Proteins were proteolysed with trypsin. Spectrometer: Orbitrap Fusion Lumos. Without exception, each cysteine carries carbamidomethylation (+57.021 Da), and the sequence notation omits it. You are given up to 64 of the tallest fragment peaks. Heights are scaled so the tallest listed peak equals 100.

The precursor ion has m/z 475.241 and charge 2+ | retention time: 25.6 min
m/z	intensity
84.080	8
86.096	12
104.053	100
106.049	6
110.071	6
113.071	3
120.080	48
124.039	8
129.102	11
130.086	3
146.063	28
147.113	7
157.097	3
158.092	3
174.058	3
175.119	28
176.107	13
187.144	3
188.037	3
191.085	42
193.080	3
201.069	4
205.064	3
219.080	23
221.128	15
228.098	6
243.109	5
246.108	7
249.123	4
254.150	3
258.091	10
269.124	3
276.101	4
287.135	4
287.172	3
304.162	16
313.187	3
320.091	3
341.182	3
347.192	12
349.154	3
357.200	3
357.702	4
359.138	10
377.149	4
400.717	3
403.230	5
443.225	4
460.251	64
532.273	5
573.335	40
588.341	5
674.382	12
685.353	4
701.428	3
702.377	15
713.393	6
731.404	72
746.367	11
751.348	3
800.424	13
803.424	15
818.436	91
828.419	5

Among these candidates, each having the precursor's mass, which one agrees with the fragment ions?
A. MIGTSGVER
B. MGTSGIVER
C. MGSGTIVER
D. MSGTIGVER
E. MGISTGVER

MSGTIGVER, listed as D. A count of matched b and y ions gives 5 for A, 7 for B, 6 for C, 12 for D and 5 for E.

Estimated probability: 99%
Explained peaks:
* 86.096 = Imm-L/I
* 104.053 = Imm-M
* 129.102 = int GV-CO
* 157.097 = int GV
* 158.092 = y1-NH3
* 175.119 = y1
* 191.085 = a2
* 201.069 = b2-H2O
* 219.080 = b2
* 228.098 = int SGT-H2O
* 246.108 = int SGT
* 258.091 = b3-H2O
* 276.101 = b3
* 287.135 = y2-NH3
* 287.172 = y5 2+
* 304.162 = y2
* 349.154 = a4
* 357.200 = y7-H2O 2+
* 359.138 = b4-H2O
* 377.149 = b4
* 400.717 = y8-H2O 2+
* 403.230 = y3
* 443.225 = y4-NH3
* 460.251 = y4
* 573.335 = y5
* 674.382 = y6
* 713.393 = y7-H2O
* 731.404 = y7
* 800.424 = y8-H2O
* 818.436 = y8